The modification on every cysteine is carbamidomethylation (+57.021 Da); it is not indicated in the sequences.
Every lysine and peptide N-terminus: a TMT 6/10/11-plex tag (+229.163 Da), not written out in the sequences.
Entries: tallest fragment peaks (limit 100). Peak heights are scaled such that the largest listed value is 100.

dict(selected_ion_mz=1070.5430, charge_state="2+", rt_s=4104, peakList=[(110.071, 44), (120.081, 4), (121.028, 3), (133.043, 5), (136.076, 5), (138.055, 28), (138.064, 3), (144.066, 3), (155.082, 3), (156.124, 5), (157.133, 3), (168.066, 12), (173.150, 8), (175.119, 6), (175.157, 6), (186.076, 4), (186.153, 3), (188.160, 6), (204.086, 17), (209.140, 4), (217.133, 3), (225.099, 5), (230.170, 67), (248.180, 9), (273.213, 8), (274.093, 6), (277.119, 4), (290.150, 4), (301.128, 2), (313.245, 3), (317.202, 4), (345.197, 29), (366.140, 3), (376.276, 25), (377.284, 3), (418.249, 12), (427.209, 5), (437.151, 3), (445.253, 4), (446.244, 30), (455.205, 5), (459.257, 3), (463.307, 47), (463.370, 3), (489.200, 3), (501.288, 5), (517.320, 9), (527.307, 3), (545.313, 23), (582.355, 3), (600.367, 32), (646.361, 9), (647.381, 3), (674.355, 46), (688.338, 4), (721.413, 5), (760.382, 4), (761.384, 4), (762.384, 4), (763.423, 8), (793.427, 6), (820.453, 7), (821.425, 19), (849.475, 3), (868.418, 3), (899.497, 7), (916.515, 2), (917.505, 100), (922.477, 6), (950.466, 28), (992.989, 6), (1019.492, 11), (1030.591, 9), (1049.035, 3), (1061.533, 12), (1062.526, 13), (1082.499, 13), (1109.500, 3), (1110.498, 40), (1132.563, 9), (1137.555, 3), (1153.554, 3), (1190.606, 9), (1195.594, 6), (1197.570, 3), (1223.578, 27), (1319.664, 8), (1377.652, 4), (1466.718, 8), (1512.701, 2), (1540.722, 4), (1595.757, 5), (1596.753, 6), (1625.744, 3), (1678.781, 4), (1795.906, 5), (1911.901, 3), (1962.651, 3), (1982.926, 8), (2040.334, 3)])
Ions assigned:
376.28	y1
463.31	y2
600.37	y3
763.42	y4
820.45	y5
917.51	y6
1030.59	y7
1190.61	y8
1319.66	y9
1466.72	y10
1595.76	y11
1795.91	y13
345.20	b1
446.24	b2
545.31	b3
674.36	b4
821.43	b5
950.47	b6
1110.50	b7
1223.58	b8
1377.65	b10
1540.72	b11
582.36	y3-18
899.50	y6-18
527.31	b3-18
317.20	a1
418.25	a2
517.32	a3
646.36	a4
793.43	a5
922.48	a6
1082.50	a7
1195.59	a8
1061.53	p-18(2+)
155.08	int. PG
225.10	int. HS
277.12	int. EF
301.13	int. YH
437.15	int. FEC
455.21	int. PGYH
110.07	imm(H)
120.08	imm(F)
133.04	imm(C(cam))
136.08	imm(Y)
230.17	whole tag
1596.75	y11 13C
Best candidate: DTVEFECIPGYHSK
Confidence: almost certain, 99%
Calculated mass: 2139.0712 Da | Precursor error: +0.1 ppm | Share of listed intensity explained: 73% | Organism: Canis lupus | Observed mass: 2139.071 Da

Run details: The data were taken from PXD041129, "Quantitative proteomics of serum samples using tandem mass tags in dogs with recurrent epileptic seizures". Sample species: Canis lupus. The sample: material: serum. The protease here was trypsin. The instrument in this experiment was Q Exactive.